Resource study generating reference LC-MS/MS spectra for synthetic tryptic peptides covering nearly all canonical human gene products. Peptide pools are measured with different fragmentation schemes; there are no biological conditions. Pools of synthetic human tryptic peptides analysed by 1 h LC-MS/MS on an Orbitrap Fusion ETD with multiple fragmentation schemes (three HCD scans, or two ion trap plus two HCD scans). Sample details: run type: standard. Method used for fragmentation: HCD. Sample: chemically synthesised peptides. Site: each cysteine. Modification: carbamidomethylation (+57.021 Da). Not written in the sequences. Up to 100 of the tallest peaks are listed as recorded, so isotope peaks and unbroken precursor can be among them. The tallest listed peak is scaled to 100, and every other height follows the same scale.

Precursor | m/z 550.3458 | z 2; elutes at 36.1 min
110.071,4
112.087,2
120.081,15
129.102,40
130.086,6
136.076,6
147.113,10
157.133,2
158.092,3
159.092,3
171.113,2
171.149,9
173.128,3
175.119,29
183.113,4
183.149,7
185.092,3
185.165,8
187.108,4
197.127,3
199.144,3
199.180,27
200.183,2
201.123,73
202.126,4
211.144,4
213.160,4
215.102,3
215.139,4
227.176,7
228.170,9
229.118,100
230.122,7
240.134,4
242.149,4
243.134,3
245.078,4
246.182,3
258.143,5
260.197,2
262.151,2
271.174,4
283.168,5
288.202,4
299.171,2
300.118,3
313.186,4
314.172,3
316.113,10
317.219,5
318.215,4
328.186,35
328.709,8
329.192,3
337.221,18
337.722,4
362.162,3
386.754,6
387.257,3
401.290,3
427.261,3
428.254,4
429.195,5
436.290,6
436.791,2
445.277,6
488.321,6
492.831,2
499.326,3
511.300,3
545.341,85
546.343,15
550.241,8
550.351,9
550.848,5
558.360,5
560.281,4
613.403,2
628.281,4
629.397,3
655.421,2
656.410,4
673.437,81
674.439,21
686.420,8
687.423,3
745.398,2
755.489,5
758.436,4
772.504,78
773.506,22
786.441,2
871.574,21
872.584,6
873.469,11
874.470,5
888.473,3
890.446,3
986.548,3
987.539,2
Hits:
1. DLVVKGSLLR (prob. 0.99)
Mods: none
Elemental formula: C49H90N14O14
Error: +0.9 ppm
Matched intensity: 68%
Residues the ladder does not order: none
Peak annotations:
175.119 → y1
288.202 → y2
401.290 → y3
488.321 → y4
545.341 → y5
673.437 → y6
337.221 → y6^2
772.504 → y7
386.754 → y7^2
871.574 → y8
436.290 → y8^2
492.831 → y9^2
229.118 → b2
328.186 → b3
427.261 → b4
158.092 → y1-NH3
271.174 → y2-NH3
655.421 → y6-H2O
656.410 → y6-NH3
328.709 → y6-NH3^2
201.123 → a2
171.149 → VV-CO internal
185.165 → LV-CO internal
199.144 → VV internal
213.160 → LV internal
228.170 → VK internal
240.134 → GSL-H2O internal
258.143 → GSL internal
112.087 → imm(R-NH3)
202.126 → a2+i
230.122 → b2+i
329.192 → b3+i
337.722 → y6^2+i
387.257 → y7^2+i
436.791 → y8^2+i
546.343 → y5+i
674.439 → y6+i
773.506 → y7+i
872.584 → y8+i
Likely co-fragmented peptide: LLDEAIQAVK [z=2] - y1 147.113, b2 227.176, y2 246.182, y3 317.219, y4 445.277, y5 558.360, y6 629.397, y7 758.436, y8 873.469, y9 986.548